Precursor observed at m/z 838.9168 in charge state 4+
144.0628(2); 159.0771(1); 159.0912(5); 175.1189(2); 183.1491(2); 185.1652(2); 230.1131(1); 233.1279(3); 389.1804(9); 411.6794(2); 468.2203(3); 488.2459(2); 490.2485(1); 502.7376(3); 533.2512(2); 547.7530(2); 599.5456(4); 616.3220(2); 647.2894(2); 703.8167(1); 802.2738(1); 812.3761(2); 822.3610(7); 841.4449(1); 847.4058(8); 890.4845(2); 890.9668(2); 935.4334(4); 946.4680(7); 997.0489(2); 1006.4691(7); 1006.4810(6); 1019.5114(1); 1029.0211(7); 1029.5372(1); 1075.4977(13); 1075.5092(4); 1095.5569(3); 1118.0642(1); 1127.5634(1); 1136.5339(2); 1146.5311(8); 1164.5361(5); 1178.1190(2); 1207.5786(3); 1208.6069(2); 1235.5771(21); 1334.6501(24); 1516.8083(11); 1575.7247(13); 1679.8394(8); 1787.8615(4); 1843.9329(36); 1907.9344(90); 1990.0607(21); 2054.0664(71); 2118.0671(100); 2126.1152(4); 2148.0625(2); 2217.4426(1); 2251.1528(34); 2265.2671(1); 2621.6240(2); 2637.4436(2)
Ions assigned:
mz,ion
175.12,y1
1516.81,y13
1907.93,y16
2118.07,y18
411.68,b6^2+
935.43,b7
468.22,b7^2+
1006.47,b8
1164.54,b10
1235.58,b11
1843.93,y16-64
2054.07,y18-64
1075.50,b9-18
1146.53,b10-18
1207.58,a11
159.08,int AS
230.11,int ASA
159.09,imm(W)
Peptide candidates: {"NDRSYWLASAAPLPM(ox)M(ox)PLSEEAIRPYVSR": "very likely"}
Modified residues: oxidation on M15 and oxidation on M16
Molecular formula: C148H230N40O45S2
Theoretical neutral mass: 3351.6380 Da
Mass error: +0.0 ppm
Neutral mass: 3351.638 Da
Residues the ladder does not order: N1-W6, S9-A10, P12-L13, P14-M16, P17-S28

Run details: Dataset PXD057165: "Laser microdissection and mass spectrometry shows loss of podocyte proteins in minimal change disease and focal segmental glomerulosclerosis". Sample: Homo sapiens. Protease for the digest: trypsin. For these measurements the instrument was Q Exactive.